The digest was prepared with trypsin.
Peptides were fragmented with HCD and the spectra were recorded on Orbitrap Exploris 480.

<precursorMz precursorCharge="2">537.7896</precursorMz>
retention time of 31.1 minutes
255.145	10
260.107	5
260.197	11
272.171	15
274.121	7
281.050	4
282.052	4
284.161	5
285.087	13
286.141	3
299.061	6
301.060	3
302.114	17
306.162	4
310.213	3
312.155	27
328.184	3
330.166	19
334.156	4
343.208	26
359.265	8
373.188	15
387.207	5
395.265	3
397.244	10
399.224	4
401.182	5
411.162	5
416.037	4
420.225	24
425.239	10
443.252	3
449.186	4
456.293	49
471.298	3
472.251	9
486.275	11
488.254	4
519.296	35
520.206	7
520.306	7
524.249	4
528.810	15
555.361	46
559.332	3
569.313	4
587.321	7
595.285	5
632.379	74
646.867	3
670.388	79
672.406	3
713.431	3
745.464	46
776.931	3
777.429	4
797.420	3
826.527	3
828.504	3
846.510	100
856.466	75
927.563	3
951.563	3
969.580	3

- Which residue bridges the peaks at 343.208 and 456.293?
  Subtraction gives 113.085, which matches the residue mass of leucine or isoleucine (L/I) (113.084).

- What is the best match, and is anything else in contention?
  AFWDVLAPR
Posterior probability: 99%

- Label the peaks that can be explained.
  y2-NH3 (255.145); y2 (272.171); DVL internal (328.184); y3 (343.208); DVLA internal (399.224); WDV internal (401.182); y7-NH3++ (420.225); y4 (456.293); y5 (555.361); y6 (670.388); y7 (856.466)
Likely also present: DLTLIC(cam)VLK [z=2] - y2 (260.197); b3 (330.166); y3 (359.265); b4 (443.252); y4 (519.296); y5 (632.379); y6 (745.464); y7 (846.510)